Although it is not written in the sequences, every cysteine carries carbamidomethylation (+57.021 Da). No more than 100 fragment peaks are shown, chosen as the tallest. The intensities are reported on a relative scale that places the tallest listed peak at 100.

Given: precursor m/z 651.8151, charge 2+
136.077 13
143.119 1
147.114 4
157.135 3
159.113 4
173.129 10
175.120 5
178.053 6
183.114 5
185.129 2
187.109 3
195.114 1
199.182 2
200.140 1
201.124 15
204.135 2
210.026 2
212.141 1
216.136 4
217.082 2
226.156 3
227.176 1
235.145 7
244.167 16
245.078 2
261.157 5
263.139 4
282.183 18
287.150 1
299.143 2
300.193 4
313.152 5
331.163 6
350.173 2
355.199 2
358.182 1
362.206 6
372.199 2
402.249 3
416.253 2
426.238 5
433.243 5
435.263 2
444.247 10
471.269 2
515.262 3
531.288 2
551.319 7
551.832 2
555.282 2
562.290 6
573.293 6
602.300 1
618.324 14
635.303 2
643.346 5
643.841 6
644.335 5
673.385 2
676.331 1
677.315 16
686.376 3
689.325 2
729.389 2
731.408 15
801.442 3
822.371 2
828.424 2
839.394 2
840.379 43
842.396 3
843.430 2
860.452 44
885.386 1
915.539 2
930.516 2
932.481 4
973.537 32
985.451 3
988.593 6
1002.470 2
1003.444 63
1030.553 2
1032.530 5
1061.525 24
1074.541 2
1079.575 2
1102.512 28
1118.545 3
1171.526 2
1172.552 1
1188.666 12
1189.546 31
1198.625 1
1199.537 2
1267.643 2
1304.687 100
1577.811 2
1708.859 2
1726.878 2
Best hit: ISVYYN[+0.9840]EATGGK
Estimated confidence: almost certain
Elemental formula: C58H87N13O21 | Error: +1.3 ppm | Intensity explained: 38% | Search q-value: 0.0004 | Protein match: Tubulin beta chain (TUBB, P07437) | Species: Homo sapiens | Observed mass: 1301.616 Da | Order taken from the database: none
Fragment ions: [(136.08, "imm. Y"), (147.11, "y1+"), (173.13, "a2+"), (183.11, "b2-H2O+"), (187.11, "y2-NH3+"), (201.12, "b2+"), (204.14, "y2+"), (261.16, "y3+"), (282.18, "b3-H2O+"), (300.19, "b3+"), (350.17, "SVY internal"), (362.21, "y4+"), (433.24, "y5+"), (562.29, "y6+"), (677.32, "y7+"), (822.37, "y8-H2O+"), (840.38, "y8+"), (1003.44, "y9+"), (1102.51, "y10+"), (1171.53, "y11-H2O+"), (1189.55, "y11+")]

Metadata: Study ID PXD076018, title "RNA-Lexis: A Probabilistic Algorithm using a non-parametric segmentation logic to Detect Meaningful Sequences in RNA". Sample from Homo sapiens. Cleaved with trypsin. Mass spectrometer: Orbitrap Exploris 480. These are deconvoluted peaks, so an ion of higher charge, the precursor included, can appear at its 1+ m/z.